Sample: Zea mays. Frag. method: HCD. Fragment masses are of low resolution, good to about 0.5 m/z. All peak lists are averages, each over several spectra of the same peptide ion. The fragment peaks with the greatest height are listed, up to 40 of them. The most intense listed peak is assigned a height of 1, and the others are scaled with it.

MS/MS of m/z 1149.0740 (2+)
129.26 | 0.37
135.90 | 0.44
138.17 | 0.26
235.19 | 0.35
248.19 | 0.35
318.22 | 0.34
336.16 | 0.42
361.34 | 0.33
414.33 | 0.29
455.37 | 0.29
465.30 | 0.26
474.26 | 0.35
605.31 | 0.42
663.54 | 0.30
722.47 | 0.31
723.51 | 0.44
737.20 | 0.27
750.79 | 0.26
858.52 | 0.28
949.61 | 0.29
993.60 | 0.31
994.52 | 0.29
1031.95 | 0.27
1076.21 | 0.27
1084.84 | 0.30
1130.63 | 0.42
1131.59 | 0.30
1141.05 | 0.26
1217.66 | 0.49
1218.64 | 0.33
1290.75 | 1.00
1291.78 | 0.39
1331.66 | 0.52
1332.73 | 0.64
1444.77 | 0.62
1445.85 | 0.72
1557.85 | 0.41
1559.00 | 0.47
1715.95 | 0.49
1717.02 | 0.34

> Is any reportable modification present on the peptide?
Modifications to report: none.

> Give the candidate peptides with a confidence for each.
YATFVSAILNSHTNDSSQLTK (prob. 0.99)

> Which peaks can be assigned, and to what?
ion	m/z
y13	1444.77
y12	1331.66
y16	1715.95
y11	1217.66
y14 M+1	1559.00
b3	336.16
y10	1130.63
y14	1557.85
y1-H2O	129.26
y2	248.19
b2	235.19
y16 M+1	1717.02
b3-H2O	318.22
y3	361.34
y11 M+1	1218.64
b7-H2O	722.47
y9	993.60
y10 M+1	1131.59
y6	663.54
a4	455.37
b9-NH3	949.61
y16++	858.52
b20++	1076.21
y19++	1031.95
b4-H2O	465.30
p-NH3++	1141.05